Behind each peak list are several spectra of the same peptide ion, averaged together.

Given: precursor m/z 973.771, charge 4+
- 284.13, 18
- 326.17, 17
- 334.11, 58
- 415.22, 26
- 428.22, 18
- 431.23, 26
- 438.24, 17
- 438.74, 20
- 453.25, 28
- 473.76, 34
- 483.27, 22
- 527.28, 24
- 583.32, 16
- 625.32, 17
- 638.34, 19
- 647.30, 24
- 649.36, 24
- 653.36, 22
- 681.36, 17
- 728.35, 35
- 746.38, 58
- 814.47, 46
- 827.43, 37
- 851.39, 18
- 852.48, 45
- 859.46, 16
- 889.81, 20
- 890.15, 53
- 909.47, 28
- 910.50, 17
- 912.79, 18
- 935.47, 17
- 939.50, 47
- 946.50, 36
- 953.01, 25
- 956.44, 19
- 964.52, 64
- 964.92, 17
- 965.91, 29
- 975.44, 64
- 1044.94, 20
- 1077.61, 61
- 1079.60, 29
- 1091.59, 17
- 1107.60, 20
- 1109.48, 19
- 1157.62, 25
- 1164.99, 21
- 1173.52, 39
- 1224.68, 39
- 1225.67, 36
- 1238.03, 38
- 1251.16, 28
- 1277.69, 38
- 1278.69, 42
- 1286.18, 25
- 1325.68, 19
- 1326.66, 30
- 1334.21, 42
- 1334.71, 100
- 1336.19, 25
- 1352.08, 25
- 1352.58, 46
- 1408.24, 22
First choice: AIAHLGGTATAIFPAGGATGEHLVSLLAHEN[Deamidated]VPVATVEAK
Chance of being right: 0.60
Marked peaks: 1334.71 (y27^2) | 964.52 (b11) | 1077.61 (b12) | 890.15 (y27^3) | 814.47 (y8) | 1224.68 (b13) | 1277.69 (y26-17^2) | 946.50 (b11-18) | 1225.67 (b38^3) | 473.76 (b11-18^2) | 1286.18 (y26^2) | 1157.62 (y11) | 1408.24 (y28^2) | 1107.60 (b24^2) | 1325.68 (y27-18^2) | 438.24 (b10-18^2) | 1091.59 (y33^3) | 859.46 (b20-18^2)

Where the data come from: Sample origin: Escherichia coli. MS2 fragmentation method: HCD.